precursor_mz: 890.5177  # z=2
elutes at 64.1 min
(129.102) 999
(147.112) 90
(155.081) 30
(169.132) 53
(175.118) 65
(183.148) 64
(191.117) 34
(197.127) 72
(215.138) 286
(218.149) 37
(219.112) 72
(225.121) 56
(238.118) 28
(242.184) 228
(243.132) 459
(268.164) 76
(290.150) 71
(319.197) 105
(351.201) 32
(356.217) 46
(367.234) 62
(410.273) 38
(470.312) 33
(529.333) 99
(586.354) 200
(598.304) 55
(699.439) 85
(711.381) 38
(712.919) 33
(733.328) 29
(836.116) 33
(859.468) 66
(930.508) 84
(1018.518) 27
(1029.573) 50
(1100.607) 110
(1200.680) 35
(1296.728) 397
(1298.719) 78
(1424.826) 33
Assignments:
147.112  y1
218.149  y2
319.197  y3
529.333  y5
586.354  y6
699.439  y7
859.468  y8
930.508  y9
1029.573  y10
1100.607  y11
1296.728  y13
1424.826  y14
712.919  y14²⁺
243.132  b2
356.217  b3
129.102  y1-H2O
225.121  b2-H2O
215.138  a2
155.081  internal-GP
169.132  internal-PV-CO
197.127  internal-PV
242.184  internal-LK
268.164  internal-PVA
367.234  internal-PVAV
598.304  internal-PVAVAC(+57.02)
ID: ELLKPVAVAC(+57.02)IGPITAK, 99%
Modified residues: carbamidomethylation on C10
Calculated monoisotopic mass: 1779.0328 Da
Mass error: -6.7 ppm
Share of listed intensity explained: 85%
Organism: Nitrospira moscoviensis
Precursor neutral mass: 1779.021 Da
Residues whose order the peaks leave open: E1-L2, P5-V6, P13-I14

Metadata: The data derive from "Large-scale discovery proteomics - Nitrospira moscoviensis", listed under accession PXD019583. Sample: Nitrospira moscoviensis. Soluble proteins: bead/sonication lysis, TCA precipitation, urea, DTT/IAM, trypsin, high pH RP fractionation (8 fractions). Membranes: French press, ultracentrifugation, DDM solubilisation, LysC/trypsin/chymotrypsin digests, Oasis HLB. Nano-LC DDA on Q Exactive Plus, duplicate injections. Digestion protease: trypsin.